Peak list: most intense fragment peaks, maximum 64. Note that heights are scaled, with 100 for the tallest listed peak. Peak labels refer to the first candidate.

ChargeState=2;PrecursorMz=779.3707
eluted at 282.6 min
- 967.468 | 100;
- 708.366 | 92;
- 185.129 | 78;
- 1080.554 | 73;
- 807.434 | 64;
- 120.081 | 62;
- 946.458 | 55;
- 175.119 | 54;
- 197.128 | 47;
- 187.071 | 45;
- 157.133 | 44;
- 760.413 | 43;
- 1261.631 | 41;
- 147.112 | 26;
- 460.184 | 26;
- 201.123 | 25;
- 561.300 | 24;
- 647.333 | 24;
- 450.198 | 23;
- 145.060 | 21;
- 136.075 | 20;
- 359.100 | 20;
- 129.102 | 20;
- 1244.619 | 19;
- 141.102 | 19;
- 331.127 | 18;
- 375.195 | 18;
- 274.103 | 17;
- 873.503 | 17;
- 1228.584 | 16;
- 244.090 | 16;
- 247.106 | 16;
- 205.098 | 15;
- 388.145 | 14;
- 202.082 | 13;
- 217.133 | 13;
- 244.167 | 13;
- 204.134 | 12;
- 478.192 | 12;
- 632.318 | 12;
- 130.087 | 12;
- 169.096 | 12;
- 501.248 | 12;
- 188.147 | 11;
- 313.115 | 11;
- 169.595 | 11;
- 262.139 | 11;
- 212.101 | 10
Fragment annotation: 175.119 y1 | 375.195 y3 | 561.300 y5 | 708.366 y6 | 807.434 y7 | 967.468 y8 | 1080.554 y9 | 145.060 b2 | 274.103 b3 | 331.127 b4 | 478.192 b5 | 313.115 b4-18 | 460.184 b5-18 | 450.198 a5 | 187.071 internal-GE | 205.098 internal-GF | 244.090 internal-GEG | 120.081 Imm-F
What it could be:
1. SGEGFLC[+57.0215]VFSVAER, 0.99
Explained intensity: 50% | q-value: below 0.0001

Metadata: Source organism: Trichoplax sp. H2. Sample details: material: whole animals. Cleavage enzyme: trypsin. The measurements used Q Exactive as the mass spectrometer and HCD for fragmentation.